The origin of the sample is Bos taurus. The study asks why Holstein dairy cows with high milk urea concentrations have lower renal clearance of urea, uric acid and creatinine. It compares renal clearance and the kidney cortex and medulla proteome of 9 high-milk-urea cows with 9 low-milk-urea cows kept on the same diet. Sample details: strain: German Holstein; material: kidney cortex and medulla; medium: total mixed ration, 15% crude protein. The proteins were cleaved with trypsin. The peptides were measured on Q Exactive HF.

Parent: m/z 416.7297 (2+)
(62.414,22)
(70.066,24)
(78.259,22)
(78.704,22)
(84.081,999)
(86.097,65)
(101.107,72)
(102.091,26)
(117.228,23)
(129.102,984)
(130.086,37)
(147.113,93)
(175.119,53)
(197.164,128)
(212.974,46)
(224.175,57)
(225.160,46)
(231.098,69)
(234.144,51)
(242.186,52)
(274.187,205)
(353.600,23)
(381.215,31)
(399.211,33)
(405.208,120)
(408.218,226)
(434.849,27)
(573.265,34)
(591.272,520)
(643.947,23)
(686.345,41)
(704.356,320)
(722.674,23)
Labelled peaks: 147.113 [y1+ +K] | 234.144 [y2+ +S] | 405.208 [y4+ +GN] | 591.272 [y6+ +GE] | 704.356 [y7+ +L] | 242.186 [b2+ +KL] | 686.345 [b7+] | 129.102 [y1-H2O+] | 130.086 [y1-NH3+] | 573.265 [y6-H2O+] | 224.175 [b2-H2O+] | 225.160 [b2-NH3+] | 101.107 [a1+] | 408.218 [p-NH3++] | 84.081 [K-NH3 immonium] | 86.097 [L/I immonium]
Peptide call: KLGEGNSK (prob. 99%)
Elemental formula: C34H61N11O13 | Calculated monoisotopic mass: 831.4450 Da | Backbone bonds with an ion: 5 of 7 | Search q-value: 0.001 | Order not fixed by the main ion series: G3-E4, G5-N6